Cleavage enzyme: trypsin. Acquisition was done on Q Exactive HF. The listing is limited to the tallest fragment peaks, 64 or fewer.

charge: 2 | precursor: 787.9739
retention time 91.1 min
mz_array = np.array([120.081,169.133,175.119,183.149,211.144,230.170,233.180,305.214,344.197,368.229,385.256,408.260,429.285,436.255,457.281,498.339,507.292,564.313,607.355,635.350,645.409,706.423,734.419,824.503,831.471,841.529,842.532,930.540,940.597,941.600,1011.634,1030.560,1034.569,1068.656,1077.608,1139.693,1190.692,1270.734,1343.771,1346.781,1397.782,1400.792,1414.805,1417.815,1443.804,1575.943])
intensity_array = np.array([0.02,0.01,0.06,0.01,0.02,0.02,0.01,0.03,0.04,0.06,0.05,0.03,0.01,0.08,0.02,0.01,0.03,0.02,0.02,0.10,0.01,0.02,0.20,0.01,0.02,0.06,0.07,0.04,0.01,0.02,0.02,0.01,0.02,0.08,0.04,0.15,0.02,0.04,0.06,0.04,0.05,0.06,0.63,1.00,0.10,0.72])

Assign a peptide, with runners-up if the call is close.
[+304.2071]-MAGAVPVFIPLR (confidence 99%)

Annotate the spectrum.
| m/z | ion |
|---|---|
| 120.081 | immonium F |
| 175.119 | y1 |
| 305.214 | intact tag |
| 344.197 | internal-PVF |
| 368.229 | y3-NH3 |
| 385.256 | y3 |
| 408.260 | a1 |
| 436.255 | b1 |
| 457.281 | internal-PVFI |
| 498.339 | y4 |
| 507.292 | b2 |
| 564.313 | b3 |
| 607.355 | a4 |
| 635.350 | b4 |
| 645.409 | y5 |
| 706.423 | a5 |
| 734.419 | b5 |
| 824.503 | y7-NH3 |
| 831.471 | b6 |
| 841.529 | y7 |
| 930.540 | b7 |
| 940.597 | y8 |
| 1011.634 | y9 |
| 1068.656 | y10 |
| 1077.608 | b8 |
| 1139.693 | y11 |
| 1190.692 | b9 |

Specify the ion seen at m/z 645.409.
m/z 645.409 is y5: the last 5 residues (FIPLR), charge 1+.

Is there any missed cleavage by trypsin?
No, none.